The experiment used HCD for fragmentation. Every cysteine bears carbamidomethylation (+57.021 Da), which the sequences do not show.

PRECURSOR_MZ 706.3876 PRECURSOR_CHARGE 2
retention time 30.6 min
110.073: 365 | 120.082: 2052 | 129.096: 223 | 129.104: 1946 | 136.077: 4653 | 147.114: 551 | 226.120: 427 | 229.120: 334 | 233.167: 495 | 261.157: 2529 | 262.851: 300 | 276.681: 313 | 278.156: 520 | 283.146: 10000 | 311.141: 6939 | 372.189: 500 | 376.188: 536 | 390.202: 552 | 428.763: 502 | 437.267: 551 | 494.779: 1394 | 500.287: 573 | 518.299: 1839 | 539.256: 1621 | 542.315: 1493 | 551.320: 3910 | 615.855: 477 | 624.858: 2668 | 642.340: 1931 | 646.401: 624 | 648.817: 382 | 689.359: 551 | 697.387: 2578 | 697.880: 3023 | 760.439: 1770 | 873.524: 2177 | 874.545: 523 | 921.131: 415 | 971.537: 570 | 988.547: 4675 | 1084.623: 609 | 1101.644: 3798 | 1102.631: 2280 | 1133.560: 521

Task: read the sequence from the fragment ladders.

Precursor: m/z 706.3876; charge: 2+; neutral mass: 1410.761 Da.

Take water plus a proton (19.018) as the start and read the y series from the C-terminus:
y1 147.114: +128.096 = K
y2 261.157: +114.043 = N
y3 390.202: +129.045 = E
y4 518.299: +128.097 = K
y5 646.401: +128.102 = K
y6 760.439: +114.038 = N
y7 873.524: +113.085 = L/I
y8 988.547: +115.023 = D
y9 1101.644: +113.097 = L/I
Beyond the last y ion, up to the whole peptide (MH+): 310.12 = perhaps F + Y (order unknown)

Take a proton (1.007) as the start and read the b series from the N-terminus:
b2 311.141: +310.134 = perhaps F + Y (order unknown)
b4 539.256: +228.115 = perhaps D + L/I, or E + V (order unknown)

Sequence with mass gaps: [310.134]LDLNKKENK. L stands for leucine or isoleucine, which have the same mass.

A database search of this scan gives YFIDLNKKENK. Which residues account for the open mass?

The gap of 310.134 is YF, calculated 310.132.
Total: 1410.751 Da calculated, 1410.761 Da from the precursor.

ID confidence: almost certain, 99%
Fragment matches:
147.114  y1
261.157  y2
390.202  y3
518.299  y4
646.401  y5
760.439  y6
873.524  y7
437.267  y7(2+)
988.547  y8
494.779  y8(2+)
1101.644  y9
551.320  y9(2+)
624.858  y10(2+)
311.141  b2
539.256  b4
129.104  y1-H2O
372.189  y3-H2O
500.287  y4-H2O
971.537  y8-NH3
1084.623  y9-NH3
542.315  y9-H2O(2+)
615.855  y10-H2O(2+)
283.146  a2
697.387  parent-H2O(2+)
697.880  parent-NH3(2+)
229.120  int. ID
376.188  int. FID
120.082  immonium F
136.077  immonium Y